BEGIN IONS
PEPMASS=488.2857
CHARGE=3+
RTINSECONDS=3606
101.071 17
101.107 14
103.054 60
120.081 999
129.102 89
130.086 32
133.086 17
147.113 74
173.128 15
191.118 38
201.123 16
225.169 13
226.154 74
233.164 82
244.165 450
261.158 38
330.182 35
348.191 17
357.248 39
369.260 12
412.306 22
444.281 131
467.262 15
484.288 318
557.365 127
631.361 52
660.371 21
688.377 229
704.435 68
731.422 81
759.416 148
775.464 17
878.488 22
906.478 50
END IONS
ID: RIVDFGAFLSLPK (confident)
Mods: none
Formula: C70H111N17O17
Calculated mass: 1461.8344 Da
Precursor mass error: +0.6 ppm
Share of listed intensity explained: 94%
Backbone bonds with an ion: 10 of 12
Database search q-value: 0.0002
Labelled peaks:
- y1, 147.11
- y2, 244.17
- y3, 357.25
- y4, 444.28
- y5, 557.37
- y6, 704.44
- y7, 775.46
- b3, 369.26
- b4, 484.29
- b5, 631.36
- b6, 688.38
- b7, 759.42
- b8, 906.48
- y1-H2O, 129.10
- y1-NH3, 130.09
- y2-H2O, 226.15
- b4-NH3, 467.26
- a7, 731.42
- a8, 878.49
- int(LS-CO), 173.13
- int(LS), 201.12
- int(FL-CO), 233.16
- int(FL), 261.16
- int(FLS-H2O), 330.18
- int(FLS), 348.19
- K immonium, 101.11
- F immonium, 120.08

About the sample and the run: Sample conditions: organism: Helicobacter pylori. The protease here was trypsin.